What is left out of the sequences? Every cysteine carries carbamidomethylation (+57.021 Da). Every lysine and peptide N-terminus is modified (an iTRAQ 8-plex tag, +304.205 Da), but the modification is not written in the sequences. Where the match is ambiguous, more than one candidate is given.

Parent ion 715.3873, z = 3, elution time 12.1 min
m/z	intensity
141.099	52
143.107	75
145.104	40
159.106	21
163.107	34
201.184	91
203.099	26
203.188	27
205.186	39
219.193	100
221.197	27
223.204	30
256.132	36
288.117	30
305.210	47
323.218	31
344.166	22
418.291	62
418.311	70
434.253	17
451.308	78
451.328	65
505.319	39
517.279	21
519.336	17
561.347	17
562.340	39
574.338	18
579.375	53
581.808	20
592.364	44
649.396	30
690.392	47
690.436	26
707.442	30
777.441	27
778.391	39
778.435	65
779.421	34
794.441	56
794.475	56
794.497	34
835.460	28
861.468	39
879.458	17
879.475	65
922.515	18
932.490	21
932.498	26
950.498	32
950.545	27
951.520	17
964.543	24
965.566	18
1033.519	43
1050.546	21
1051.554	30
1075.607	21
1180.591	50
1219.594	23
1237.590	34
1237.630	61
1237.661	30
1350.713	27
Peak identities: 579.375 = y2, 707.442 = y3, 794.475 = y4, 418.291 = b1, 592.364 = b3, 778.435 = b5, 879.475 = b6, 950.498 = b7, 1051.554 = b8, 1180.591 = b9, 1237.630 = b10, 1350.713 = b11, 562.340 = y2-NH3, 777.441 = y4-NH3, 1075.607 = y7-H2O, 861.468 = b6-H2O, 932.498 = b7-H2O, 1219.594 = b10-H2O, 922.515 = a7
Proposed peptide: ISSGETATEGISQQK (near certain, 99%)
Modified residues: only the fixed ones
Molecular formula: C76[13C]14H154N24[15N]2O33
Mass error: -8.4 ppm
Intensity explained: 32%
Bond coverage: 11 of 14
Measured neutral mass: 2143.140 Da
Order not fixed by the main ion series: G4-E5, Q14-K15

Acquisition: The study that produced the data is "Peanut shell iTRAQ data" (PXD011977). This sample is of Arachis hypogaea origin. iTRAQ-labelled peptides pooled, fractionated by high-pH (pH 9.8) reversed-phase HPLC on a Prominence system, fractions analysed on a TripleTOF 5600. The sample: run type: fraction series; material: shell; extract: high-pH reversed-phase peptide fraction; itraq channels: mixed treatment conditions. Proteins were subjected to digestion with trypsin. Instrument for these spectra: TripleTOF 5600.